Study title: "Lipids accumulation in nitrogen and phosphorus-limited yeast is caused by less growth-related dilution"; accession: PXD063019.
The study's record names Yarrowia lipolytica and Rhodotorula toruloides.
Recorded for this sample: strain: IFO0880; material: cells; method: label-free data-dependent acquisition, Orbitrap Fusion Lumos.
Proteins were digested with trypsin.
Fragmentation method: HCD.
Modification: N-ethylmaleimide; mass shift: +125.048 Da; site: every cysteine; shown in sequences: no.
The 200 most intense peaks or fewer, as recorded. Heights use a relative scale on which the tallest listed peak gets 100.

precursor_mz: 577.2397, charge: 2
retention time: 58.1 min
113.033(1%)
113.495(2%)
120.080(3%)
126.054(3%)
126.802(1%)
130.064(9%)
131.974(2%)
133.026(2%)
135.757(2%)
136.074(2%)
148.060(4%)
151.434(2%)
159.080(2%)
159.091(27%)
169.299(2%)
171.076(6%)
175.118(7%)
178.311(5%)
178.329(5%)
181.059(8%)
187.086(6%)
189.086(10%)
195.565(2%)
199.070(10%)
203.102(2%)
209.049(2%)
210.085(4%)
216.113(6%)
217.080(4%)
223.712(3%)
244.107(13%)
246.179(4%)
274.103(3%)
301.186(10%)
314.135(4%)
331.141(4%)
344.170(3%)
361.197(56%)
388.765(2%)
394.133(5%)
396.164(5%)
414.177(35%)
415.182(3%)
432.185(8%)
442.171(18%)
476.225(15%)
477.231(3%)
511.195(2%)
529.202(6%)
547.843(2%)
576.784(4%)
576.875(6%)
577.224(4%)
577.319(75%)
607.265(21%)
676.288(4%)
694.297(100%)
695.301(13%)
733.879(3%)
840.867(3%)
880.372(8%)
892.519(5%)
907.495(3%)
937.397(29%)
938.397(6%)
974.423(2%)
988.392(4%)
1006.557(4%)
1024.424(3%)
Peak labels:
y1 +R	175.118
y2 +W	361.197
y3 +D	476.225
y4 +M	607.265
y5 +S	694.297
y6 +W	880.372
y7 +G	937.397
y8 +S	1024.424
b2 +ES	217.080
b3 +G	274.103
y2-NH3	344.170
y5-H2O	676.288
b2-H2O	199.070
b4-H2O	442.171
b5-H2O	529.202
a2	189.086
GW-CO internal	216.113
GW internal	244.107
SGW internal	331.141
Imm-W	159.091
y3 M+1	477.231
y5 M+1	695.301
y7 M+1	938.397
Match: ESGWSMDWR
Confidence: 99%
Also possible: -
Chemical formula: C50H68N14O16S | Calculated monoisotopic mass: 1152.4658 Da | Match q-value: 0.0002 | Neutral mass: 1152.465 Da | Order not fixed by the main ion series: none